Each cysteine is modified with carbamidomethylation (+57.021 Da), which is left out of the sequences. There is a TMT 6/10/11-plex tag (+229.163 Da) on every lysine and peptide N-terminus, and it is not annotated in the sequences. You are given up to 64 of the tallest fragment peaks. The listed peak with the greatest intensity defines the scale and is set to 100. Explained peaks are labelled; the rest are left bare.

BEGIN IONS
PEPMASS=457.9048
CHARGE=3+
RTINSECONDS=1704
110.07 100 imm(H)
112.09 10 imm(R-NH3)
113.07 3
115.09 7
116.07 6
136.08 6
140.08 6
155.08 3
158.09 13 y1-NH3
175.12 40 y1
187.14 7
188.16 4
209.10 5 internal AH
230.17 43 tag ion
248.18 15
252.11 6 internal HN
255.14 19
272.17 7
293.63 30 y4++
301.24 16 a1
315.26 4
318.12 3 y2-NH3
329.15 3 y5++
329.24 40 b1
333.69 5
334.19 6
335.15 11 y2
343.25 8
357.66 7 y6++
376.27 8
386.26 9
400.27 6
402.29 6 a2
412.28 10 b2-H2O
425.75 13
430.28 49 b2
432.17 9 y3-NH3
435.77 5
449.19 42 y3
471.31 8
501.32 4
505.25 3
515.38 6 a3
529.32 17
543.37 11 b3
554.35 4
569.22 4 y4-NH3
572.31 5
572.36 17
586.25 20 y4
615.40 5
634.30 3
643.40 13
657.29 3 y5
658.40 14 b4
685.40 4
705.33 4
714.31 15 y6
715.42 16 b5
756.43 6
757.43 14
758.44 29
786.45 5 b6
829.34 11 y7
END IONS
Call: VTIN(deam)GAHNCR [confident]
Molecular formula: C53[13C]4H95N18[15N]O18S | Precursor error: -0.1 ppm | Share of listed intensity explained: 66% | Measured neutral mass: 1370.693 Da

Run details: Enzyme used for proteolysis: trypsin.